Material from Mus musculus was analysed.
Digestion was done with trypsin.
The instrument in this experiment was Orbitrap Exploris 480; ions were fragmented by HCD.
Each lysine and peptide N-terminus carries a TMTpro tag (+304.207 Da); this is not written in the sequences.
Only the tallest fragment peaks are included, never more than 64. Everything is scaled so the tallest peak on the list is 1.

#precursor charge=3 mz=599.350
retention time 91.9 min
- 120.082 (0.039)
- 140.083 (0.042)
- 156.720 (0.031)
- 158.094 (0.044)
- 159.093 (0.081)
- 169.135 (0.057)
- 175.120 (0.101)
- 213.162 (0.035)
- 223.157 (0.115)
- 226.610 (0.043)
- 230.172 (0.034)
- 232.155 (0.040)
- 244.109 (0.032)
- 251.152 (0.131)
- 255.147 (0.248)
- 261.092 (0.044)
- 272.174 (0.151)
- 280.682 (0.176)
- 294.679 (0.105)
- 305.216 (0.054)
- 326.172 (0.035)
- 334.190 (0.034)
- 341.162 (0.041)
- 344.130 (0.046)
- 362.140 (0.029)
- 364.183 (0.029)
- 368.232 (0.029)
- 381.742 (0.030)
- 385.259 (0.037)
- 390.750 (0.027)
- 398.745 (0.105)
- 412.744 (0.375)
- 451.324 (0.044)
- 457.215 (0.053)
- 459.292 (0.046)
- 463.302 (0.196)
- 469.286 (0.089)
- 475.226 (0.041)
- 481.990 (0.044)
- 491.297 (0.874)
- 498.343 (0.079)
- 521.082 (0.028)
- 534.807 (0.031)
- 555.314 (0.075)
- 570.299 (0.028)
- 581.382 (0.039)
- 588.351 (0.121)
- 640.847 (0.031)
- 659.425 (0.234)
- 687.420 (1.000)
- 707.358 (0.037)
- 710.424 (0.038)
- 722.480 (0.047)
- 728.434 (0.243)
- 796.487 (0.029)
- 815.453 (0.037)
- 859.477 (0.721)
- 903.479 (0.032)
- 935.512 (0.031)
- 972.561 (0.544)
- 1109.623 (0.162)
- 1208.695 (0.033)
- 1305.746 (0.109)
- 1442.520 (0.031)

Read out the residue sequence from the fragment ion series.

A precursor at m/z 599.350 with charge 3+ means a neutral mass of 1795.028 Da.

y ladder as read from the C-terminus, with water plus a proton (19.018) as the base:
y1 175.120: +156.102 = R
y2 272.174: +97.054 = P
y3 385.259: +113.085 = L/I
y4 498.343: +113.084 = L/I
y6 728.434: +230.091 = possibly E + T, or M + V
y7 859.477: +131.043 = M
y8 972.561: +113.084 = L/I
y9 1109.623: +137.062 = H
y10 1208.695: +99.072 = V
y11 1305.746: +97.051 = P
From the last y ion to the whole peptide (MH+): 490.29 = W with the terminal +304.21

b ladder (N-terminus first), start = proton (1.007):
b1 491.297: +490.290 = W with the terminal +304.21
b2 588.351: +97.054 = P
b3 687.420: +99.069 = V

From these steps alone: WPVHLM[230.091]LLPR. Mass does not tell L from I, so L stands for either.

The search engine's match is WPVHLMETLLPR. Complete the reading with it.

The gap of 230.091 is ET, calculated 230.090.
The whole peptide comes to 1795.014 Da, against 1795.028 measured.

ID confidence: 0.99
Fragment assignments: 158.094 is y1-NH3, 159.093 is imm W, 175.120 is y1, 223.157 is internal-HL-CO, 251.152 is internal-HL, 255.147 is y2-NH3, 261.092 is internal-ME, 272.174 is y2, 305.216 is intact tag, 334.190 is internal-PVH, 344.130 is internal-MET-H2O, 362.140 is internal-MET, 368.232 is y3-NH3, 385.259 is y3, 412.744 is b4++, 463.302 is a1, 469.286 is b5++, 475.226 is internal-LMET, 491.297 is b1, 498.343 is y4, 534.807 is b6++, 555.314 is y9++, 581.382 is y5-H2O, 588.351 is b2, 640.847 is b8-H2O++, 659.425 is a3, 687.420 is b3, 707.358 is internal-PVHLME, 710.424 is y6-H2O, 728.434 is y6, 859.477 is y7, 972.561 is y8, 1109.623 is y9, 1208.695 is y10, 1305.746 is y11